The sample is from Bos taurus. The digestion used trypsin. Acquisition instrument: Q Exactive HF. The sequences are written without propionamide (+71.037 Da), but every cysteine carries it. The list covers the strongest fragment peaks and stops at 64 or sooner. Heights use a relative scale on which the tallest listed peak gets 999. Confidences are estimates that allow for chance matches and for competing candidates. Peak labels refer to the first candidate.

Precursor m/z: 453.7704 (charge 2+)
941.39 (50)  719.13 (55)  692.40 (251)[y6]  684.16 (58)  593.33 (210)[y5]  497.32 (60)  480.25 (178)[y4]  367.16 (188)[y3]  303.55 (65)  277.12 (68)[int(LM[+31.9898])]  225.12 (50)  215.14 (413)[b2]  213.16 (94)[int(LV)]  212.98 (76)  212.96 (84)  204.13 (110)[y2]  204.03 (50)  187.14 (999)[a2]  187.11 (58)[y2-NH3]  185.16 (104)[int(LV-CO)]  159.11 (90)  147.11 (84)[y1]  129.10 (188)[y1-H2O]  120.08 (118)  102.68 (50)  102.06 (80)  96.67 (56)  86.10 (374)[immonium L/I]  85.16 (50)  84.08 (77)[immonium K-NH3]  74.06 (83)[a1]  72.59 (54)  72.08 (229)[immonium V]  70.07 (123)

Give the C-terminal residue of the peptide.
The residue is lysine (K).

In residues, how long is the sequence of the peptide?
Residues: 8.

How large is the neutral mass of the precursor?
905.526 Da, from (m/z − 1.00728) × 2.

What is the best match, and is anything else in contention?
TLVLLM[+31.9898]GK
Match confidence: good, 90%
Not ruled out: none found

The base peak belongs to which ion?
At m/z 187.14: a2, corresponding to the first 2 residues (TL), charge 1+, minus CO.

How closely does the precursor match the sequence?
That is an error of +0.7 ppm, since the calculated m/z is 453.7701.